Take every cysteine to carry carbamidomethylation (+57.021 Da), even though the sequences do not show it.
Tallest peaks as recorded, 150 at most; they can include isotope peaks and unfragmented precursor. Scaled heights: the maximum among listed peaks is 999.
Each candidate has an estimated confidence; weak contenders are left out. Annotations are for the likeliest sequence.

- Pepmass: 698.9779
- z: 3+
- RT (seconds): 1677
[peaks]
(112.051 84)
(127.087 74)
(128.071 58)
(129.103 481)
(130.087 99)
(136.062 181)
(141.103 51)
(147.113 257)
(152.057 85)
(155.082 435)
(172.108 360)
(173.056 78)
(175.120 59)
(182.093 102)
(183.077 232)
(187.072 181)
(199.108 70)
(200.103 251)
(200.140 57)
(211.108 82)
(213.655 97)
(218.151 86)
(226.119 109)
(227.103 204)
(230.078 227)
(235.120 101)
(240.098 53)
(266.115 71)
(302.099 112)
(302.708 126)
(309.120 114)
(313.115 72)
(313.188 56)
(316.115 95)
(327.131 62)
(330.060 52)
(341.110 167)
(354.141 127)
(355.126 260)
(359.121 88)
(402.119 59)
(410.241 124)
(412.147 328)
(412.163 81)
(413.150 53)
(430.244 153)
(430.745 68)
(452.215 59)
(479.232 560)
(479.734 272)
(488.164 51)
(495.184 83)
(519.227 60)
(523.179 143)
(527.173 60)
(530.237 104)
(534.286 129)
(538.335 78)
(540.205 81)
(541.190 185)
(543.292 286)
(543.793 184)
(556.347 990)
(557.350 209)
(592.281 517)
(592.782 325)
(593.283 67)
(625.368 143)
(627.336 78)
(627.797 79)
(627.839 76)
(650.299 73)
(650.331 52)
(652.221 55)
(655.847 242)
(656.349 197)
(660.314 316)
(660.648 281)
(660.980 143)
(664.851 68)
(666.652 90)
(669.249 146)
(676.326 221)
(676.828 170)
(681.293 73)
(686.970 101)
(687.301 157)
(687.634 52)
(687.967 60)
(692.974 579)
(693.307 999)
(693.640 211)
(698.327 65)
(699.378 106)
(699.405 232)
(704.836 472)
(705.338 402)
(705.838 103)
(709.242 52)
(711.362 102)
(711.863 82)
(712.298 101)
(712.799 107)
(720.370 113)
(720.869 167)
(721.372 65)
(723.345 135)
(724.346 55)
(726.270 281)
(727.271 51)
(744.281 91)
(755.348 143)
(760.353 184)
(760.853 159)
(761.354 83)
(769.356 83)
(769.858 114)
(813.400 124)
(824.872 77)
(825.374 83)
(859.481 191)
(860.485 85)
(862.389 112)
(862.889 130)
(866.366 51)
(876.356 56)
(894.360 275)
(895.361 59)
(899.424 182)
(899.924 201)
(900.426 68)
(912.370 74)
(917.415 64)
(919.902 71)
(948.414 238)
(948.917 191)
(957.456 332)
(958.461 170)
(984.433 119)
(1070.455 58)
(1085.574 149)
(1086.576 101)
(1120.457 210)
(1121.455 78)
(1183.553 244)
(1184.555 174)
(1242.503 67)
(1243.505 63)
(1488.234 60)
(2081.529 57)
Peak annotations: 147.11 y1 +K | 556.35 y5 | 723.35 y6 +S[Phospho] | 957.46 y8 +PH | 479.23 y8^2+ | 1183.55 y10 +PE | 592.28 y10^2+ | 627.80 y11^2+ +A | 676.33 y12^2+ +P | 704.84 y13^2+ +G | 769.36 y14^2+ +E | 862.39 y16^2+ +GE | 919.90 y17^2+ +D | 948.41 y18^2+ +G | 200.10 b2 +QA | 744.28 b8 | 912.37 b10 +PA | 129.10 y1-18 | 130.09 y1-17 | 538.34 y5-18 | 625.37 y6-98 | 313.19 y6-98^2+ | 859.48 y8-98 | 430.24 y8-98^2+ | 1085.57 y10-98 | 543.29 y10-98^2+ | 627.34 y12-98^2+ | 655.85 y13-98^2+ | 720.37 y14-98^2+ | 760.35 y14-18^2+ | 824.87 y15-18^2+ | 813.40 y16-98^2+ | 899.42 y18-98^2+ | 182.09 b2-18 | 183.08 b2-17 | 240.10 b3-17 | 354.14 b4-18 | 355.13 b4-17 | 412.15 b5-17 | 540.21 b6-18 | 541.19 b6-17 | 669.25 b7-18 | 726.27 b8-18 | 894.36 b10-18 | 1120.46 b12-18 | 172.11 a2 | 692.97 parent-18^3+ | 693.31 parent-17^3+ | 127.09 int GP-28 | 155.08 int GP | 173.06 int GD | 187.07 int GE | 199.11 int PE-28 | 226.12 int GPA | 227.10 int PE | 230.08 int GDG | 235.12 int PH | 302.10 int DGE | 316.12 int GEE | 359.12 int GDGE | 402.12 int PHS[Phospho] | 410.24 int PPSK | 413.15 b5-17 isotope | 430.75 y8-98^2+ isotope | 479.73 y8^2+ isotope | 543.79 y10-98^2+ isotope | 557.35 y5 isotope | 592.78 y10^2+ isotope | 593.28 y10^2+ 2nd isotope | 627.84 y12-98^2+ isotope | 656.35 y13-98^2+ isotope | 676.83 y12^2+ isotope | 693.64 parent-17^3+ isotope | 705.34 y13^2+ isotope | 705.84 y13^2+ 2nd isotope | 720.87 y14-98^2+ isotope | 721.37 y14-98^2+ 2nd isotope | 724.35 y6 isotope | 727.27 b8-18 isotope | 760.85 y14-18^2+ isotope | 761.35 y14-18^2+ 2nd isotope | 769.86 y14^2+ isotope | 825.37 y15-18^2+ isotope | 860.49 y8-98 isotope | 862.89 y16^2+ isotope | 895.36 b10-18 isotope | 899.92 y18-98^2+ isotope | 900.43 y18-98^2+ 2nd isotope | 948.92 y18^2+ isotope | 958.46 y8 isotope | 1086.58 y10-98 isotope | 1121.46 b12-18 isotope | 1184.56 y10 isotope
Interpretation: QAGDGEEGPAPEPHS[Phospho]PPSKK [98%]
Monoisotopic mass: 2093.9055 Da; Error: +3.0 ppm; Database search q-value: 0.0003; Neutral mass: 2093.912 Da

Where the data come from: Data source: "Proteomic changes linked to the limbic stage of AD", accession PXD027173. In terms of species, the sample is from Homo sapiens. Cryostat sections lysed in SDS/DTT, alkylated, ethanol precipitated; lysines chemically acetylated with NAS-d3 for global/acetylome, or Fe(III)-IMAC phosphopeptide enrichment; tryptic digestion; nanoLC C18 on Q Exactive HF-X, top20 or top15 DDA. Enzyme: trypsin. The peptide ions were fragmented by HCD.